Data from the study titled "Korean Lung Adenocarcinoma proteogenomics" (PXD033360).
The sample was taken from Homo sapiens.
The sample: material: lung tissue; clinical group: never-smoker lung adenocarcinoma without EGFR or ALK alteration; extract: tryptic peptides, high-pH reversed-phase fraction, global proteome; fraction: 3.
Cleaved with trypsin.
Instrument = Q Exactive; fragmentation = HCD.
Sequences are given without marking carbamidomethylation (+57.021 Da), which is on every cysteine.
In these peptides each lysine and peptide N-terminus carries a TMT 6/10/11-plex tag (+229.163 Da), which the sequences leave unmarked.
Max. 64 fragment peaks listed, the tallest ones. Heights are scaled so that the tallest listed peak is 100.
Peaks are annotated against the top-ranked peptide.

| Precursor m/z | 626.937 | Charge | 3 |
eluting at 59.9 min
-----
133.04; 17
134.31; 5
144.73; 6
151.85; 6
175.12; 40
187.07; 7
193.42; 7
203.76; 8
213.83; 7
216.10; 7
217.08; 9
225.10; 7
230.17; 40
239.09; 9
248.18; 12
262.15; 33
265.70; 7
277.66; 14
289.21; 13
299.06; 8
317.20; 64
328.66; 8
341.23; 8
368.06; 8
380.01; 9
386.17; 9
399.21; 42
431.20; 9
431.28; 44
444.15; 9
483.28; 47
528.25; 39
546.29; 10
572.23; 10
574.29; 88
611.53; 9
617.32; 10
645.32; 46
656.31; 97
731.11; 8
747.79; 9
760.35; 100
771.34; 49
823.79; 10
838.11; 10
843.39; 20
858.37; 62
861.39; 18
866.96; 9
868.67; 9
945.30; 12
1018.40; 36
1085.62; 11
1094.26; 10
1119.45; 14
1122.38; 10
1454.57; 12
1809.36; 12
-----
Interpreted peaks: 175.12: y1 +R | 262.15: y2 +S | 399.21: y3 +H | 528.25: y4 +E | 656.31: y5 +Q | 328.66: y5^2 | 771.34: y6 +N(deam) | 386.17: y6^2 | 858.37: y7 +S | 1018.40: y8 +C | 1119.45: y9 +T | 317.20: b1 +S | 574.29: b3 +PC | 645.32: b4 +A | 760.35: b5 +D | 861.39: b6 +T | 843.39: b6-18 | 289.21: a1 | 546.29: a3 | 617.32: a4 | 187.07: internal-AD | 217.08: internal-DT | 225.10: internal-HS | 444.15: internal-PCAD | 133.04: imm. C(cam) | 230.17: tag ion
Peptide: SPCADTCSN(deam)QEHSR 0.98
Modified residues: deamidation on N9
Elemental formula: C69[13C]4H116N23[15N]O30S2
Monoisotopic mass: 1877.7835 Da
Intensity explained: 71%
Cleavages seen: 12 of 13
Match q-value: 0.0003
Protein match: Mucin-5AC (MUC5AC, P98088)
Position in protein: 349-362
Observed mass: 1877.789 Da